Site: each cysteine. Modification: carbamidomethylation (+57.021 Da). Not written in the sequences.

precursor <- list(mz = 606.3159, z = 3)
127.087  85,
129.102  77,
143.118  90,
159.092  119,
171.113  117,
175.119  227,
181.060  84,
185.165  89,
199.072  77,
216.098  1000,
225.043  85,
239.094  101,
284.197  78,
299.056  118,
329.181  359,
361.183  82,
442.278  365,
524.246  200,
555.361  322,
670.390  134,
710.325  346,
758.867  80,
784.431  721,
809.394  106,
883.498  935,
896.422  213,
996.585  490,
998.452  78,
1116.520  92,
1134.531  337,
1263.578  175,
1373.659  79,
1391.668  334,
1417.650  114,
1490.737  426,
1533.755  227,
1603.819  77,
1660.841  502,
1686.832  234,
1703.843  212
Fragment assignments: 710.325 y(5), 1134.531 y(9), 1686.832 y(14)-NH3, 1533.755 y(12), 175.119 y(1), 896.422 y(7), 1703.843 y(14), 524.246 y(4), 1263.578 y(10), 159.092 imm(W), 171.113 b(2), 1417.650 y(11)-NH3, 809.394 y(6), 1116.520 y(9)-H2O, 143.118 a(2), 361.183 y(3), 758.867 y(12)-NH3^2, 284.197 b(3)
Likeliest peptide: LGIVK[+43.0058]EHTSVWYADR (confidence 0.80)

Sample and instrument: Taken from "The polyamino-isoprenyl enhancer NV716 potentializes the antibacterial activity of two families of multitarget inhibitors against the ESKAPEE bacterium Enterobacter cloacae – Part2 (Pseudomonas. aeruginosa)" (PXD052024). Sample organism: Pseudomonas aeruginosa BWHPSA046. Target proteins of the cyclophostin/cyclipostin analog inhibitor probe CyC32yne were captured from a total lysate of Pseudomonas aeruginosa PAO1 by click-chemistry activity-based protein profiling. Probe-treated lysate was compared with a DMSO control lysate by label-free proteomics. Recorded for this sample: strain: PAO1; material: total cell lysate; extract: streptavidin enrichment of desthiobiotin-clicked proteins. Proteins were proteolysed with trypsin. The instrument used was Q Exactive Plus. Peaks come from MaxQuant's processed lists, in which most multiply charged fragments are given as 1+.